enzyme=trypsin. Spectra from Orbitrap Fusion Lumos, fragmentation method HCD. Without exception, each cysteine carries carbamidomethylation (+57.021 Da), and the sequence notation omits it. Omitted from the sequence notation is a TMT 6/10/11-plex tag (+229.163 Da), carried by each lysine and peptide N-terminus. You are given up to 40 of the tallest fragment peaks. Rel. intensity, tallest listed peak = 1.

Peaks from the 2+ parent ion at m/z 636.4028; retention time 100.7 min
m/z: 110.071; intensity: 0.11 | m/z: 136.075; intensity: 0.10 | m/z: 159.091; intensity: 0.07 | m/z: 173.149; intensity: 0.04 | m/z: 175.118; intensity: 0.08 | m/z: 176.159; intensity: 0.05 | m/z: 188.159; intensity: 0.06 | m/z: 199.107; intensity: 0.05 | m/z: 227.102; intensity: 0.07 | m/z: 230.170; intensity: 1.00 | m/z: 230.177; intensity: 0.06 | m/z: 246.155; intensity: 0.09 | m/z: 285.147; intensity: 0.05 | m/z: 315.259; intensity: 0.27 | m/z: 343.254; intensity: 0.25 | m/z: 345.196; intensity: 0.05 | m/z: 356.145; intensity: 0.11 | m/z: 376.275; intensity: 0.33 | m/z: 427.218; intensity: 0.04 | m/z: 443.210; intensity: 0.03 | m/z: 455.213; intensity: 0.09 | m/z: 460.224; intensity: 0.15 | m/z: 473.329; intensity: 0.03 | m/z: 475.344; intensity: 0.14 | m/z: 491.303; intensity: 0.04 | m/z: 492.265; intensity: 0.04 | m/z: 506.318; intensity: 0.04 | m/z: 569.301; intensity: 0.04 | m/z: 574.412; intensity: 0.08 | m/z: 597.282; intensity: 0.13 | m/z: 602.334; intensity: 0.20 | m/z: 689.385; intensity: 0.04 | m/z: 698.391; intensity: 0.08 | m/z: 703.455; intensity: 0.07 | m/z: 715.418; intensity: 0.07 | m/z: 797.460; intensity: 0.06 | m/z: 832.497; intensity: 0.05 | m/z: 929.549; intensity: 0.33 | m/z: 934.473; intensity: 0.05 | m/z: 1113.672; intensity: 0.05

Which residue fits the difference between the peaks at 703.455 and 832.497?
The peaks are 129.042 apart, matching glutamate (E) with residue mass 129.043.

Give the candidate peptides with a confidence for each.
#1 LPEEVVK (prob. 99%)

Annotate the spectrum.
{"230.170": "whole tag", "315.259": "a1", "343.254": "b1", "356.145": "int(PEE)", "376.275": "y1", "455.213": "int(PEEV)", "475.344": "y2", "574.412": "y3", "698.391": "b4", "703.455": "y4", "797.460": "b5", "832.497": "y5", "929.549": "y6"}

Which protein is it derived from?
U5 small nuclear ribonucleoprotein 200 kDa helicase (SNRNP200, A0A8D1TH80), residues 1144 to 1150.

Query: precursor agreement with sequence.
The m/z should be 636.4024 in theory, so the error is +0.6 ppm.